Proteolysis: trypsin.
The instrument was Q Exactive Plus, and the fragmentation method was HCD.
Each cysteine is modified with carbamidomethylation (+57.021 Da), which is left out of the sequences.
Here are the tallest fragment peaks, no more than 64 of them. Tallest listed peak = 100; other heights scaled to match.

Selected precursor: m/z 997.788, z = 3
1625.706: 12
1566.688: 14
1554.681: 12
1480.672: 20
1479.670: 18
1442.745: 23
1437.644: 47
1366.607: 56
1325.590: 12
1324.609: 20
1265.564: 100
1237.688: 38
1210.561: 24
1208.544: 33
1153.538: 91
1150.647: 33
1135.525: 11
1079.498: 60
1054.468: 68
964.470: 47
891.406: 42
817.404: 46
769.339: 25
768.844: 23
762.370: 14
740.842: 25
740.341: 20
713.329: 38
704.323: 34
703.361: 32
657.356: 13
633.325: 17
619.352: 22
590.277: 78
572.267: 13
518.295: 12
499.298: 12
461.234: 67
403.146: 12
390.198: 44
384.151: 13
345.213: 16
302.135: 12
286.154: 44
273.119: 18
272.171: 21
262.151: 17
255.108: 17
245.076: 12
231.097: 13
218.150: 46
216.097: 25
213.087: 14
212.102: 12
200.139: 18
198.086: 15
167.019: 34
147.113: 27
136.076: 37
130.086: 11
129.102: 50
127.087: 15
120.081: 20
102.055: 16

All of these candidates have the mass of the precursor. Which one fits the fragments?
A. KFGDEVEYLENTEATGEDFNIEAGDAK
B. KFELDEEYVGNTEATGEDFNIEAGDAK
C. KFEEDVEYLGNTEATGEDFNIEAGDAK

Candidate B, KFELDEEYVGNTEATGEDFNIEAGDAK. Matched fragment ions of the b and y series: 20 for A, 24 for B and 21 for C.

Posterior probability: 99%
What each peak is:
* 102.055 = imm(E)
* 120.081 = imm(F)
* 129.102 = y1-H2O
* 130.086 = y1-NH3
* 136.076 = imm(Y)
* 147.113 = y1
* 198.086 = internal-NT-H2O
* 200.139 = y2-H2O
* 213.087 = internal-TE-H2O
* 216.097 = internal-NT
* 218.150 = y2
* 231.097 = internal-TE
* 245.076 = internal-DE
* 255.108 = internal-GNT-H2O
* 273.119 = internal-GNT
* 302.135 = internal-TEA
* 390.198 = y4
* 403.146 = internal-TGED
* 461.234 = y5
* 518.295 = b4
* 572.267 = y6-H2O
* 590.277 = y6
* 633.325 = b5
* 703.361 = y7
* 704.323 = b12-H2O++
* 713.329 = b12++
* 762.370 = b6
* 768.844 = b13-H2O++
* 769.339 = b13-NH3++
* 817.404 = y8
* 891.406 = b7
* 964.470 = y9
* 1054.468 = b8
* 1079.498 = y10
* 1135.525 = b9-H2O
* 1153.538 = b9
* 1208.544 = y11
* 1210.561 = b10
* 1265.564 = y12
* 1324.609 = b11
* 1366.607 = y13
* 1437.644 = y14
* 1554.681 = b13
* 1566.688 = y15